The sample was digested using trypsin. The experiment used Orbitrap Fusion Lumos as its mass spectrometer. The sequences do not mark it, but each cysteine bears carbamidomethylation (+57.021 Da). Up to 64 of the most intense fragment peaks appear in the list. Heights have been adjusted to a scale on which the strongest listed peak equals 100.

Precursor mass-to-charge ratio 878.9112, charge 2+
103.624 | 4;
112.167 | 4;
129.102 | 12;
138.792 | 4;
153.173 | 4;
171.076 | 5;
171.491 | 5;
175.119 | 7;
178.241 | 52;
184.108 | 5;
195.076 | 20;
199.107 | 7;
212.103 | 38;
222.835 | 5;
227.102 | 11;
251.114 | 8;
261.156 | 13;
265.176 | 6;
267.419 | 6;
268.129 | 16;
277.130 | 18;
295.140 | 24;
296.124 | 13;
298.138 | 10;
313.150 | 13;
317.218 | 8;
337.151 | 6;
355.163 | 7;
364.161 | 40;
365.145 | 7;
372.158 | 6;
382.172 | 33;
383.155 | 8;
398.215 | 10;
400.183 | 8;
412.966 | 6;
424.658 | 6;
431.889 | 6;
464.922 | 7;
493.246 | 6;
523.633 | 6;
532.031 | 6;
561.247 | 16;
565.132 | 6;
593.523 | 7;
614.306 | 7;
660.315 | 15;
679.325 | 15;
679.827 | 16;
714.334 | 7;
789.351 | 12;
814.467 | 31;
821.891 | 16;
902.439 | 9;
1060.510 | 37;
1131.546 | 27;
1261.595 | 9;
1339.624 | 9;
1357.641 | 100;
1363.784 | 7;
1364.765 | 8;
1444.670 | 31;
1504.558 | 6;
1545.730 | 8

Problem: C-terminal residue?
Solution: The residue is lysine (K).

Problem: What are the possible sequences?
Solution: NPTSPEAGTLEVM[+31.9898]HNK (90%)

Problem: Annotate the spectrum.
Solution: 1357.641 y_12; 212.103 b_2; 1060.510 y_9; 382.172 b_4-H2O; 1444.670 y_13; 1131.546 y_10; 295.140 b_3-H2O; 195.076 b_2-NH3; 679.827 y_12^2 iso1; 821.891 y_15^2; 561.247 y_4; 679.325 y_12^2; 660.315 y_5; 313.150 b_3; 296.124 b_3-NH3; 261.156 y_2; 789.351 y_6; 129.102 y_1-H2O; 227.102 int(PE); 298.138 int(PEA); 398.215 y_3; 902.439 y_7; 1339.624 y_12-H2O; 1545.730 y_14; 400.183 b_4; 383.155 b_4-NH3; 199.107 int(PT); 714.334 y_13-NH3^2; 355.163 int(PEAG); 493.246 y_8-H2O^2; 184.108 a_2